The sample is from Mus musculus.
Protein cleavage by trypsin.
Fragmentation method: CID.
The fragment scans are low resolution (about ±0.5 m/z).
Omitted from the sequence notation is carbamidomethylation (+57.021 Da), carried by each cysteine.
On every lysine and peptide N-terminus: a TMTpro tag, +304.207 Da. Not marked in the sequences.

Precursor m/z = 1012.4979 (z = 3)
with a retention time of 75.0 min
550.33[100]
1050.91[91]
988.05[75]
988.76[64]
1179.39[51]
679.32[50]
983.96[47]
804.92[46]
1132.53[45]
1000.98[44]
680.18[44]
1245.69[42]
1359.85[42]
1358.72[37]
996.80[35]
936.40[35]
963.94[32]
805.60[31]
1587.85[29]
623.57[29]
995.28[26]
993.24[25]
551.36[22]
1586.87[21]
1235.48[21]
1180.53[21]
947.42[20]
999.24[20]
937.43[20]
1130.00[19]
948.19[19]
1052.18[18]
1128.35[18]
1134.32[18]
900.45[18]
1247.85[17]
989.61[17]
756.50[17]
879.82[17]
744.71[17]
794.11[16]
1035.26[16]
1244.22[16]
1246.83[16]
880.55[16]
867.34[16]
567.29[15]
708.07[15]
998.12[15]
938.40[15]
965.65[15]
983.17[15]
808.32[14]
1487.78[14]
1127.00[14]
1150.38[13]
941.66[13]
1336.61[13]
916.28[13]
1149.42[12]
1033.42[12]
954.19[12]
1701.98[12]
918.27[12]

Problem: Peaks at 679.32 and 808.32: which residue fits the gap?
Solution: The gap is 129.00, which matches glutamate (E), residue mass 129.04.

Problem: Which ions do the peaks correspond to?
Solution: {"550.33": "y4", "551.36": "y4 13C", "679.32": "y5", "794.11": "b12^2+", "808.32": "y6", "879.82": "b14^2+", "900.45": "b6-18", "936.40": "y7", "937.43": "y7 13C", "1000.98": "b16^2+", "1033.42": "b7", "1050.91": "b17^2+", "1132.53": "b8", "1149.42": "y9", "1179.39": "b19^2+", "1245.69": "b9 or y21^2+", "1358.72": "b10", "1487.78": "b11", "1586.87": "b12"}

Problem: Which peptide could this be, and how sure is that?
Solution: AGLENEDVIIEVNGENVQEEPYDR (almost certain, 99%)

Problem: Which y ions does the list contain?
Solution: y4, y5, y6, y7 and y9.